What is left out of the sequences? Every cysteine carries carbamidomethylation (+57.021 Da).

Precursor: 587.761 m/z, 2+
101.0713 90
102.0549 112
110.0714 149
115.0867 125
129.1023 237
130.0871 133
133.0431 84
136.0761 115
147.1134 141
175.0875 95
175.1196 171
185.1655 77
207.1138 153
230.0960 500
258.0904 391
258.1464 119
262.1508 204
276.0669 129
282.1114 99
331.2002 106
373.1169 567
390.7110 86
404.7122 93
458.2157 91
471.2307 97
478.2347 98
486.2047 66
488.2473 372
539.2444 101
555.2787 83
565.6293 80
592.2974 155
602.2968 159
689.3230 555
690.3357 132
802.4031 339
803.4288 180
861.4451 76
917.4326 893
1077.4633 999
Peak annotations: y1 at 175.12; y2 at 262.15; y4 at 488.25; y5 at 602.30; y6 at 689.32; y7 at 802.40; y8 at 917.43; y9 at 1077.46; y9++ at 539.24; b2 at 258.09; b3 at 373.12; b4 at 486.20; a2 at 230.10; internal CD at 276.07; imm. E at 102.05; imm. C(cam) at 133.04
Call: PCDLSNPESR
Estimated probability: 0.99
Other contenders: none in contention
Modifications: only the fixed ones; Molecular formula: C46H75N15O19S; Source protein: Rab15 effector protein (REP15, Q6BDI9); Residues: 125-134

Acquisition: Organism(s): Homo sapiens. Digestion enzyme: trypsin. Which fragmentation method? HCD.